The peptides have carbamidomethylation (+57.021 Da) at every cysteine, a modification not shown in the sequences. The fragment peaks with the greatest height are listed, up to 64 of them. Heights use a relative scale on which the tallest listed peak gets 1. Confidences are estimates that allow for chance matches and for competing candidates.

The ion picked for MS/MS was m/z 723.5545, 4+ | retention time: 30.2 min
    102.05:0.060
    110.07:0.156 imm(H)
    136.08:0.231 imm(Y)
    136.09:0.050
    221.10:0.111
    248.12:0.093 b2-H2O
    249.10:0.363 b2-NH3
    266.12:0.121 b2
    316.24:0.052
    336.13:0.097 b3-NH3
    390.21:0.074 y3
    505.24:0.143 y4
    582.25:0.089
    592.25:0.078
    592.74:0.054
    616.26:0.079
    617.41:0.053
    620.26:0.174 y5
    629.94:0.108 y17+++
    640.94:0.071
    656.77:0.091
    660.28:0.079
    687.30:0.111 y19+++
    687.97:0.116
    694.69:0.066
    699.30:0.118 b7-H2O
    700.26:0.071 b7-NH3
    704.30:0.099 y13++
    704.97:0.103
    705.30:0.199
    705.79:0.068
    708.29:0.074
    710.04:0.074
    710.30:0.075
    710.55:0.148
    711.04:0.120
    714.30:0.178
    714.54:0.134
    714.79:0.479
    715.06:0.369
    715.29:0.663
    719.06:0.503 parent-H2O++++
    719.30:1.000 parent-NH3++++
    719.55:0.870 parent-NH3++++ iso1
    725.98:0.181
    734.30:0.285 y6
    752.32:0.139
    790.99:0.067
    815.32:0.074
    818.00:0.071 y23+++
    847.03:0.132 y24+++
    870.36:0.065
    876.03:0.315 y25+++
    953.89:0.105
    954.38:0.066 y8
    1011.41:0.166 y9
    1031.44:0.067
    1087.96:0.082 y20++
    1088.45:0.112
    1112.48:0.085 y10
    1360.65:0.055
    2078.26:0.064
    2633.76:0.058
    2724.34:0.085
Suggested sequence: QHSSGGYDGDTNKHHGTTGGYNDDTNR
Confidence: very strong, 99%
Formula: C115H167N41O48; Theoretical neutral mass: 2890.1887 Da; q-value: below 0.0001; Observed mass: 2890.189 Da

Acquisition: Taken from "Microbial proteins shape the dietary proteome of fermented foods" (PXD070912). The sample: material: tempeh; extract: SDS lysate, S-Trap tryptic peptides. Digestion: trypsin. Instrument and fragmentation method: Orbitrap Exploris 480, HCD.